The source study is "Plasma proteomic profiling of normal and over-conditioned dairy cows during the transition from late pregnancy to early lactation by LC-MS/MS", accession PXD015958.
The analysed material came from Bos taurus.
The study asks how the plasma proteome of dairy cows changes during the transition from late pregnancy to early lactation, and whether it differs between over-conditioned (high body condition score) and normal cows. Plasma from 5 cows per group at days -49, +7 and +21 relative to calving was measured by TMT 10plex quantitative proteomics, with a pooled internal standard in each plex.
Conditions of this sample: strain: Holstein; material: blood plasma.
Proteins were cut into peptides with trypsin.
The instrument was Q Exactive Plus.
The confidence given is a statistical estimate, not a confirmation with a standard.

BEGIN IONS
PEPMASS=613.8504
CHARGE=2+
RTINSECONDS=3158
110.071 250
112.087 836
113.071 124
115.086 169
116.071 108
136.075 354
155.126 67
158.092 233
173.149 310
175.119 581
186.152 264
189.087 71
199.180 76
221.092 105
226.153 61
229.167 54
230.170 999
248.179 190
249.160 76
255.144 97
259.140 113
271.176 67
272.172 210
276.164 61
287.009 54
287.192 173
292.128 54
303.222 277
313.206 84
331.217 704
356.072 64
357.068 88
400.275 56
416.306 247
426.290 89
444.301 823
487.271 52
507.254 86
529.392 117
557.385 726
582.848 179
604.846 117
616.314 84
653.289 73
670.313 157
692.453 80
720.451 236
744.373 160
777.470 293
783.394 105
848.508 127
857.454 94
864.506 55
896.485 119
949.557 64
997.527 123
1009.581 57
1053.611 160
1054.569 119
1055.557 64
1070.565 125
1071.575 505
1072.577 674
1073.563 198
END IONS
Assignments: y(1) = 175.119, y(5) = 507.254, y(6) = 670.313, y(7) = 783.394, y(8) = 896.485, b(1) = 331.217, b(2) = 444.301, b(3) = 557.385, b(4) = 720.451, b(5) = 777.470, b(6) = 864.506, y(1)-NH3 = 158.092, y(6)-NH3 = 653.289, b(2)-H2O = 426.290, a(1) = 303.222, a(2) = 416.306, a(3) = 529.392, a(4) = 692.453, p-H2O++ = 604.846, internal ST = 189.087, internal YG = 221.092, imm R-NH3 = 112.087, imm Y = 136.075, intact tag = 230.170
Top candidate: [TMT6plex]-TIIYGSTSR
Certainty: 75%
Competing matches: [TMT6plex]-TLIYGSTSR, 20%
Mass alone cannot separate the I and L versions.